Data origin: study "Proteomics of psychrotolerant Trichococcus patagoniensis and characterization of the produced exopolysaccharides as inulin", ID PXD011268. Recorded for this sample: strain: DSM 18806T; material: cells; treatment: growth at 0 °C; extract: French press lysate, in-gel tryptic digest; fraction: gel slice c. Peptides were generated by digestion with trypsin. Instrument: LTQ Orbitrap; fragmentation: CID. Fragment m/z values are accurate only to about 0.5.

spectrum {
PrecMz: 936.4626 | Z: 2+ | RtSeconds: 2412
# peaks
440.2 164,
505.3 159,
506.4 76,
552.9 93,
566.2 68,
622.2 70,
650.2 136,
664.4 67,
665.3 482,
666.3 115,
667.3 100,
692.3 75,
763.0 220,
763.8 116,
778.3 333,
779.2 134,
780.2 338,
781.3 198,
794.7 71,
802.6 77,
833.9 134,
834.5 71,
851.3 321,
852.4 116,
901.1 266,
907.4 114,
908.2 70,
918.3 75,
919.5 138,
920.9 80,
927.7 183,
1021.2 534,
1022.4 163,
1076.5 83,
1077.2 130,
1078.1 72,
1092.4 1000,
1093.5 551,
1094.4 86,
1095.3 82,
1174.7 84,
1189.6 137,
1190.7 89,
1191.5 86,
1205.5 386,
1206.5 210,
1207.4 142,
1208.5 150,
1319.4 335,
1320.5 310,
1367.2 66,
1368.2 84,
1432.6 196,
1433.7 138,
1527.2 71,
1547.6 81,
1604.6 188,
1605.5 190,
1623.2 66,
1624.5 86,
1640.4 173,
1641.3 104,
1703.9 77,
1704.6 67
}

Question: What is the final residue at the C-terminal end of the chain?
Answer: Arginine (R).

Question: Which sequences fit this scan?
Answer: APVGDLNIANEIC(+57.02)C(+57.02)IGR
How sure: firm, 99%

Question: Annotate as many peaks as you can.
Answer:
y4	505.3
y5	665.3
y6	778.3
y7	907.4
y8	1021.2
y9	1092.4
y10	1205.5
y11	1319.4
y12	1432.6
y13	1547.6
y14	1604.6
y14^2	802.6
y15	1703.9
y16^2	901.1
b5	440.2
b8	780.2
b9	851.3
b15	1640.4
b7-17	650.2
b9-17	834.5
b11-18	1076.5
b12-18	1189.6
y5+i	666.3
y6+i	779.2
b8+i	781.3
b9+i	852.4
y7+i	908.2
y8+i	1022.4
y9+i	1093.5
b12-18+i	1190.7
y10+i	1206.5
y11+i	1320.5
y12+i	1433.7
y14+i	1605.5
b15+i	1641.3

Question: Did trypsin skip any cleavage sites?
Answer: Count: 0.

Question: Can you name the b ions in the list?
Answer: b5, b8, b9 and b15.

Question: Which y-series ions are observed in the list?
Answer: y4, y5, y6, y7, y8, y9, y10, y11, y12, y13, y14, y15 and y16.